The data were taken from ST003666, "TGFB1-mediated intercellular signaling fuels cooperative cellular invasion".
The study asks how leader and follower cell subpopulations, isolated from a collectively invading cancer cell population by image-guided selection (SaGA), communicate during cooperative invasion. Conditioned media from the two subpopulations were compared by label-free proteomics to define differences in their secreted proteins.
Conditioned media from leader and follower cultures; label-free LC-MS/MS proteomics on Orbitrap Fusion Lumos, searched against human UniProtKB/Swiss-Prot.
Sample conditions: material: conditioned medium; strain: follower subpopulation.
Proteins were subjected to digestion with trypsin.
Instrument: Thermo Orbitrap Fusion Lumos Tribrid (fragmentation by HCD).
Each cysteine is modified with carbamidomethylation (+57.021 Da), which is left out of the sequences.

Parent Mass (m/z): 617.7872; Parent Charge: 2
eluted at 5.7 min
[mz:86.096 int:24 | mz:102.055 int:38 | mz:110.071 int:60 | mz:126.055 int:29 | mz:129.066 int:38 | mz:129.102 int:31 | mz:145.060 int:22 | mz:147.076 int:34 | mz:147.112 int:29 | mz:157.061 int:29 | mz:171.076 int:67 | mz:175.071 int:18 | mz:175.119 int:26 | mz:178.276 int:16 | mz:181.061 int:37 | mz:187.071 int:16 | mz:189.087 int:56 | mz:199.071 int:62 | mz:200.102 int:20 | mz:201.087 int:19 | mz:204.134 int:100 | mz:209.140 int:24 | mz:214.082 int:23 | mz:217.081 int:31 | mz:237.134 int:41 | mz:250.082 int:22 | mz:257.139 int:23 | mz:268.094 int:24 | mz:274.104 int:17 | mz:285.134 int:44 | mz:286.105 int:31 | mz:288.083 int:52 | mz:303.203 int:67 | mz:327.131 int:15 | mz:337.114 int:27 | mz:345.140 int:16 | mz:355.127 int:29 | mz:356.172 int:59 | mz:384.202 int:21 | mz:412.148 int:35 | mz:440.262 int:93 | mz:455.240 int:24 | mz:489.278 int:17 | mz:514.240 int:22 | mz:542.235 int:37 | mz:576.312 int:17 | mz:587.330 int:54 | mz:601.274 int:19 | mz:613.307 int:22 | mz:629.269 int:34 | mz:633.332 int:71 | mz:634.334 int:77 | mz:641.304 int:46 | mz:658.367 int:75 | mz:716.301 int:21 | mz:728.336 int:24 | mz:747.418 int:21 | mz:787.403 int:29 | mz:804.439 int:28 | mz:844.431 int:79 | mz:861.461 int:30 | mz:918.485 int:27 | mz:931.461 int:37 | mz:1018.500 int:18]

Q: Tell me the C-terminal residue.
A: K, lysine.

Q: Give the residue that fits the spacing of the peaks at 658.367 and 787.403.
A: The step is 129.036; glutamate (E) has residue mass 129.043 and matches it.

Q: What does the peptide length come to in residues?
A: 12 residues long.

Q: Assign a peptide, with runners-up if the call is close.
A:
- ESSSGEAFHVGK, 0.99

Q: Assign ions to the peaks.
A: 102.055 is a1, 110.071 is immonium H, 129.102 is y1-18, 147.112 is y1, 189.087 is a2, 199.071 is b2-18, 204.134 is y2, 217.081 is b2, 274.104 is int SGE, 286.105 is b3-18, 303.203 is y3, 345.140 is int SGEA, 356.172 is int AFH, 384.202 is int FHV, 440.262 is y4, 455.240 is int AFHV, 587.330 is y5, 658.367 is y6, 787.403 is y7, 844.431 is y8, 931.461 is y9, 1018.500 is y10